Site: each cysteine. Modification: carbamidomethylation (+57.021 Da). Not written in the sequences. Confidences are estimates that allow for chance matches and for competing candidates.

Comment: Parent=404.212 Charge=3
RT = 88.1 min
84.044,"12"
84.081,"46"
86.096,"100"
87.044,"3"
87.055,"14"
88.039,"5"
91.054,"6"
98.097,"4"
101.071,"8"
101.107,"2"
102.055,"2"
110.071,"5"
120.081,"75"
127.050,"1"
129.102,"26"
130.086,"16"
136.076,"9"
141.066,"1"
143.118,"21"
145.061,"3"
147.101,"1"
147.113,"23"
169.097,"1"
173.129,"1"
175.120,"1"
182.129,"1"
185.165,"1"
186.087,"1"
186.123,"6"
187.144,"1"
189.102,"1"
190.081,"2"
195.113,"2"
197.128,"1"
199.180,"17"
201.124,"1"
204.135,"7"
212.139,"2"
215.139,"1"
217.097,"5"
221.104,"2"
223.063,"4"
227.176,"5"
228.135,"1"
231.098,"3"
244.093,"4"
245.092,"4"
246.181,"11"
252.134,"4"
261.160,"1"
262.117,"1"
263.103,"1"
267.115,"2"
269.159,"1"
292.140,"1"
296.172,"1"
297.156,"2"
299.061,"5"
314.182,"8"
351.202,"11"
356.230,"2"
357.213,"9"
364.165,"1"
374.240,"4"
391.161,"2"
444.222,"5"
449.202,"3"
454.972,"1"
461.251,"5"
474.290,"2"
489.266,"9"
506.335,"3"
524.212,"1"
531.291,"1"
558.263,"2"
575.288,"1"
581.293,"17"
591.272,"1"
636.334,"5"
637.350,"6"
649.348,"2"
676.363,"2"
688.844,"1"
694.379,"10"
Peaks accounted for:
mz,ion
147.113,y1 +K
246.181,y2 +V
374.240,y3 +Q
489.266,y4 +D
636.334,y5 +F
186.123,b2 +KG
314.182,b3 +Q
461.251,b4 +F
575.288,b5 +N
129.102,y1-18
130.086,y1-17
356.230,y3-18
357.213,y3-17
169.097,b2-17
296.172,b3-18
297.156,b3-17
444.222,b4-17
558.263,b5-17
101.107,a1
391.161,int. FDQ
524.212,int. FNFD
84.044,imm(Q-17)
84.081,imm(K-17)
87.055,imm(N)
88.039,imm(D)
101.071,imm(Q)
120.081,imm(F)
Best match: KGQFNFDQVK
Reliability: 99%
Other possibilities: nothing close
PTMs: none
Molecular formula: C55H83N15O16
Calculated monoisotopic mass: 1209.6142 Da
Backbone bonds with an ion: 8 of 9
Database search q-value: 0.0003
Observed mass: 1209.614 Da
Stretches of unproven order: K1-G2

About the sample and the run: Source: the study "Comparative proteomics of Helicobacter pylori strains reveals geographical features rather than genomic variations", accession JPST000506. Sample conditions: organism: Helicobacter pylori. The protein sample was treated with trypsin for digestion.